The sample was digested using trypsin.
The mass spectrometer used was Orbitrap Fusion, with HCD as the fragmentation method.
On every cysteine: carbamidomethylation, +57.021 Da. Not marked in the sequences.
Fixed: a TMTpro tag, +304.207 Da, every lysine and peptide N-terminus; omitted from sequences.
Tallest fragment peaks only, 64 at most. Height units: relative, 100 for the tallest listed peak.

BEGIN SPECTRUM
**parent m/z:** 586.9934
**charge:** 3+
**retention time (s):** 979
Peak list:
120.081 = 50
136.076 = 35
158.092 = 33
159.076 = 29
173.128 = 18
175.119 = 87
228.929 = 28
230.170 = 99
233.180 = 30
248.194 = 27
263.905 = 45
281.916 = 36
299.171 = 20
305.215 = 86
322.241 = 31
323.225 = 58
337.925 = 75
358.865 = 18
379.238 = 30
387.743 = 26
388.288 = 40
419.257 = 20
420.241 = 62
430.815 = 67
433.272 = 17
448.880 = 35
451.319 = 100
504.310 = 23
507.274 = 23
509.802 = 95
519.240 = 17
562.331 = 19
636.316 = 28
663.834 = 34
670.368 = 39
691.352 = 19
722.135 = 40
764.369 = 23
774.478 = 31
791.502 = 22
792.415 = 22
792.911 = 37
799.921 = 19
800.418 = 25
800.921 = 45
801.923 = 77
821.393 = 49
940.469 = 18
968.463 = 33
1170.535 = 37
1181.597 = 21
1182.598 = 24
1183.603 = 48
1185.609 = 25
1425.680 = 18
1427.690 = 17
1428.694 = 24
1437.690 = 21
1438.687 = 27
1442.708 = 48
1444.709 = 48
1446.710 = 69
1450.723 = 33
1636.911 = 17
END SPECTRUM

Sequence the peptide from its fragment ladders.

Converting the precursor at m/z 586.9934 (3+) to neutral mass gives 1757.958 Da.

b ions read from the N-terminal end; the starting point is a proton (1.007):
b1 420.241: +419.234 = D with the terminal +304.21
b2 507.274: +87.033 = S
b3 636.316: +129.042 = E
b4 764.369: +128.053 = Q
b5 821.393: +57.024 = G
b6 968.463: +147.070 = F
The whole peptide (MH+ - H2O) lies 772.49 above the last b ion, matching a gap that this step does not resolve

These steps get as far as DSEQGF<772.49>, leaving the gaps open.

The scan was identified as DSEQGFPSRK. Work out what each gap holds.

PSRK[TMTpro] weighs 772.488, for the gap of 772.49.
Peptide mass: 1757.956 Da (calculated).

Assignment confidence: 0.99
Annotated peaks: y1 (451.319), whole tag (305.215), b1 (420.241), F immonium (120.081), b5 (821.393), y9^2 (670.368), b6 (968.463), y4-17 (774.478), b3 (636.316), y4-17^2 (387.743), b2 (507.274), b4 (764.369), y4 (791.502), y7^2 (562.331), a6 (940.469)